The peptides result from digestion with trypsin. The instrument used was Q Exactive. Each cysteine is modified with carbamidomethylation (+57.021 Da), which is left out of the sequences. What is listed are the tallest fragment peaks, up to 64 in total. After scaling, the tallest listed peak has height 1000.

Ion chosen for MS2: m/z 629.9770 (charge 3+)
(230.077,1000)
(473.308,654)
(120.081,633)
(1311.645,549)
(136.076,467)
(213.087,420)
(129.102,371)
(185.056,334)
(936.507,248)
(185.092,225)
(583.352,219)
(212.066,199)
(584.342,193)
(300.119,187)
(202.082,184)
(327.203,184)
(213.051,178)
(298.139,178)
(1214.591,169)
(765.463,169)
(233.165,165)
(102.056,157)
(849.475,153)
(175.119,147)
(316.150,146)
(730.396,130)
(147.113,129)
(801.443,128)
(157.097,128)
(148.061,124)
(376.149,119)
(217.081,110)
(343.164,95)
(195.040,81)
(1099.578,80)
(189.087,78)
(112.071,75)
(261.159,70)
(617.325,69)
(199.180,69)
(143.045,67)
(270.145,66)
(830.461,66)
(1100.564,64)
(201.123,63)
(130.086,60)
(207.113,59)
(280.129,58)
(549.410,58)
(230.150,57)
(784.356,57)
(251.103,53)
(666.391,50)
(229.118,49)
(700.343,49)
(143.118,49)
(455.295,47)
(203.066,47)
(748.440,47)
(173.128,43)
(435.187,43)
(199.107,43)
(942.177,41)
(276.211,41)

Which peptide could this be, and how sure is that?
  DNLFSPDYSTFQPTKK (99%)

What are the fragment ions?
230.077 b2; 473.308 y4; 120.081 imm F; 1311.645 y11; 136.076 imm Y; 213.087 int. PD; 129.102 y1-H2O; 936.507 y8; 185.092 int. SP; 583.352 y5-H2O; 212.066 b2-H2O; 584.342 y5-NH3; 300.119 int. SPD; 202.082 a2; 327.203 int. PTK; 213.051 b2-NH3; 1214.591 y10; 233.165 int. LF-CO; 849.475 y7; 147.113 y1; 157.097 int. SP-CO; 376.149 int. PDY; 343.164 b3; 1099.578 y9; 189.087 int. ST; 261.159 int. LF; 130.086 y1-NH3; 230.150 int. TK; 251.103 int. YS; 455.295 y4-H2O; 748.440 y6; 199.107 int. PT

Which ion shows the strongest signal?
m/z 230.077, ion b2, the first 2 residues (DN), charge 1+.

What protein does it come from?
Diaminopimelate aminotransferase (TPE_0035, S5ZX09, Treponema pedis), residues 251 to 266.

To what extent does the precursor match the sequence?
Taking 629.9756 as the calculated m/z, the error equals +2.2 ppm.

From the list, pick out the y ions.
y1, y4, y6, y7, y8, y9, y10 and y11.